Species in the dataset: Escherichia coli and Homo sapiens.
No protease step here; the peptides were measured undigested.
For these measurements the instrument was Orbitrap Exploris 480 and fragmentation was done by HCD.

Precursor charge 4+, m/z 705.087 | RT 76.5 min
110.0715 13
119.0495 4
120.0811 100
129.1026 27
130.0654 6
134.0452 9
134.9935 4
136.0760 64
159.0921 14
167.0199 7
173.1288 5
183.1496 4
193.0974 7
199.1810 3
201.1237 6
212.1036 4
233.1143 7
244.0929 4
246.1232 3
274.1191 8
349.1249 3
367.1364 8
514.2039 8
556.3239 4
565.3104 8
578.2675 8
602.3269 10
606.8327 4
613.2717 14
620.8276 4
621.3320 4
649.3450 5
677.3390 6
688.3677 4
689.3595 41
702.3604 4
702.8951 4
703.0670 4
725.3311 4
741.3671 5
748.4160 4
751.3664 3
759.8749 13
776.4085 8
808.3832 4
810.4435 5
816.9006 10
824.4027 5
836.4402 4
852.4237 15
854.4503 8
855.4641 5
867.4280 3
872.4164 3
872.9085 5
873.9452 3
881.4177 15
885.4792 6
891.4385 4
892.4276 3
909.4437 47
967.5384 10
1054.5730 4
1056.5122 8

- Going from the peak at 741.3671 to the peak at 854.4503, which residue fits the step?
  The observed gap, 113.0832, agrees with the residue mass of leucine or isoleucine (L/I), 113.0841.

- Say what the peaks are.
  imm. H (110.07); imm. F (120.08); y1 (134.05); imm. Y (136.08); imm. W (159.09); internal-IS-CO (173.13); internal-IS (201.12); y2 (233.11); internal-NE (244.09); internal-SW-CO (246.12); internal-SW (274.12); b3-H2O (349.12); b3 (367.14); b4 (514.20); y5 (602.33); b5 (613.27); b10(2+) (620.83); b10(2+) isotope (621.33); y6 (689.36); b11(2+) (702.36); b6 (741.37); b12-NH3(2+) (751.37); b12(2+) (759.87); b13-NH3(2+) (808.38); b13(2+) (816.90); b7-H2O (836.44); y7 (852.42); b7 (854.45); b14-H2O(2+) (872.42); b14-NH3(2+) (872.91); b14(2+) (881.42); y8-H2O (891.44); y8 (909.44); b8 (967.54); b9 (1054.57); y9 (1056.51)

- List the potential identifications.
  {"NDHFVKLISWYDNEFGYSNRVVD": "secure, 99%"}

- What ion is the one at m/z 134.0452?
  m/z 134.0452, ion y1, the last residue (D), charge 1+.